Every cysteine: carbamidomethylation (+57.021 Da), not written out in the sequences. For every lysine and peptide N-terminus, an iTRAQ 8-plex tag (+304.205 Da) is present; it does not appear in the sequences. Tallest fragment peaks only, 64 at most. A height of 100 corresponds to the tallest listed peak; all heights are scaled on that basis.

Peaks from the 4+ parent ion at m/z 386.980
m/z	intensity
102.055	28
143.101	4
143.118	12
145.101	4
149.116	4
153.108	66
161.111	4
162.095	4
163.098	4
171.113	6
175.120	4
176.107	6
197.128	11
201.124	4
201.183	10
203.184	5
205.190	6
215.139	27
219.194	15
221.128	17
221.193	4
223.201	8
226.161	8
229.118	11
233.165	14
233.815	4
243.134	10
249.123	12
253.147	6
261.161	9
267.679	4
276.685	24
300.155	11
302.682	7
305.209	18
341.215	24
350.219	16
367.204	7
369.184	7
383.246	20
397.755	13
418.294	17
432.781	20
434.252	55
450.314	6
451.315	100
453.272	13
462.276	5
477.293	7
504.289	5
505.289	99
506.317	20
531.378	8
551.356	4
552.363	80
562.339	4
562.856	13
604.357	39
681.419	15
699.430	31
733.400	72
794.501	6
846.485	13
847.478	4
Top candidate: EAVEIFTK (0.90)
Mods: only the fixed ones
Elemental formula: C57[13C]14H117N15[15N]2O20
Theoretical neutral mass: 1543.9071 Da
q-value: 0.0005
Protein match: Acyl-coenzyme A dehydrogenase (PHATRDRAFT_11014, B7FTR6)
Organism: Phaeodactylum tricornutum
Observed mass: 1543.891 Da
Residues the ladder does not order: none
Interpreted peaks:
102.055	28	imm E
143.101	4	n/a
143.118	12	int(AV-CO)
145.101	4	n/a
149.116	4	n/a
153.108	66	n/a
161.111	4	n/a
162.095	4	n/a
163.098	4	n/a
171.113	6	int(AV)
175.120	4	n/a
176.107	6	n/a
197.128	11	n/a
201.124	4	int(VE-CO)
201.183	10	n/a
203.184	5	n/a
205.190	6	n/a
215.139	27	int(EI-CO)
219.194	15	n/a
221.128	17	int(FT-CO)
221.193	4	n/a
223.201	8	n/a
226.161	8	y1++
229.118	11	int(VE)
233.165	14	n/a
233.815	4	n/a
243.134	10	int(EI)
249.123	12	int(FT)
253.147	6	n/a
261.161	9	n/a
267.679	4	y2-H2O++
276.685	24	y2++
300.155	11	int(AVE)
302.682	7	n/a
305.209	18	whole tag
341.215	24	y3-H2O++
350.219	16	y3++
367.204	7	n/a
369.184	7	n/a
383.246	20	n/a
397.755	13	y4-H2O++
418.294	17	n/a
432.781	20	n/a
434.252	55	b1+
450.314	6	n/a
451.315	100	y1+
453.272	13	n/a
462.276	5	y5-H2O++
477.293	7	a2+
504.289	5	n/a
505.289	99	b2+
506.317	20	n/a
531.378	8	n/a
551.356	4	n/a
552.363	80	y2+
562.339	4	n/a
562.856	13	n/a
604.357	39	b3+
681.419	15	y3-H2O+
699.430	31	y3+
733.400	72	b4+
794.501	6	y4-H2O+
846.485	13	b5+
847.478	4	n/a

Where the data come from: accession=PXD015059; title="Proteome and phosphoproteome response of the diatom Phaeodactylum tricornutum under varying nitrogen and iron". Species: Phaeodactylum tricornutum. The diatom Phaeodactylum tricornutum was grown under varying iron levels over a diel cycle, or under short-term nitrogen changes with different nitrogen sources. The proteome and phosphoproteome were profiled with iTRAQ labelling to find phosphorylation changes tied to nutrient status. The sample: material: cells. For digestion, trypsin was used. The mass spectrometer used for acquisition was LTQ Orbitrap Velos.